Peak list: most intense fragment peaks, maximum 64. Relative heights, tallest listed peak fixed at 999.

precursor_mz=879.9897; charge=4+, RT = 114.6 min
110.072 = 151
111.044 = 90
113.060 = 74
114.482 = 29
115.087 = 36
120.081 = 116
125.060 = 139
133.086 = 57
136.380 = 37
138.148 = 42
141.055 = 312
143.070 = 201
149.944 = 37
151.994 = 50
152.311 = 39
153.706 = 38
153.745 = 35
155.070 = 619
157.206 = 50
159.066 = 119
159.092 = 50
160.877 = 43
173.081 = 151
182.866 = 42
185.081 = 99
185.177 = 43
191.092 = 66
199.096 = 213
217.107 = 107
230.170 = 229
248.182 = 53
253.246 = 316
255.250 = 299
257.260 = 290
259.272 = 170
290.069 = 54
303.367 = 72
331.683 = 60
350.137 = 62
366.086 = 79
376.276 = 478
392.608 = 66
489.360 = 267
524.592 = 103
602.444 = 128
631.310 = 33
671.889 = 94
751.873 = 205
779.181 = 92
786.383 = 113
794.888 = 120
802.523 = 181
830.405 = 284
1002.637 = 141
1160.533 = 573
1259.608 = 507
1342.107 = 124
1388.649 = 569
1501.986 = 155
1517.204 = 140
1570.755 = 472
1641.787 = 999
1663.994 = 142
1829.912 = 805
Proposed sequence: (+229.16)-YMQQHNEVELSALGMAIATVVTVAEILK(+229.16)
Assignment confidence: high, 90%
Other contenders: none found
Modifications: a TMT 6/10/11-plex tag on the N-terminus and a TMT 6/10/11-plex tag on K28
Calculated monoisotopic mass: 3515.9137 Da
Mass error: +4.5 ppm
Share of listed intensity explained: 51%
Cleavages seen: 11 of 27
Observed mass: 3515.930 Da
Residues the ladder does not order: Y1-E7, L10-S11, L13-G14, M15-V21, T22-V23, A24-E25
Ion assignments: b12-H2O at 1641.787; b14 at 1829.912; b7 at 1160.533; b9 at 1388.649; b8 at 1259.608; y1 at 376.276; b11-H2O at 1570.755; b12^2+ at 830.405; y2 at 489.360; whole tag at 230.170; y5 at 802.523; imm(H) at 110.072; y7 at 1002.637; y3 at 602.444; b11^2+ at 794.888

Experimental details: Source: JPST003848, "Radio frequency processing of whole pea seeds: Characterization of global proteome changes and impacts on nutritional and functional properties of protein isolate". Sample species: Lathyrus oleraceus subsp. oleraceus. The sample: material: seed protein isolate. Proteolysis: trypsin. Instrument = Q Exactive.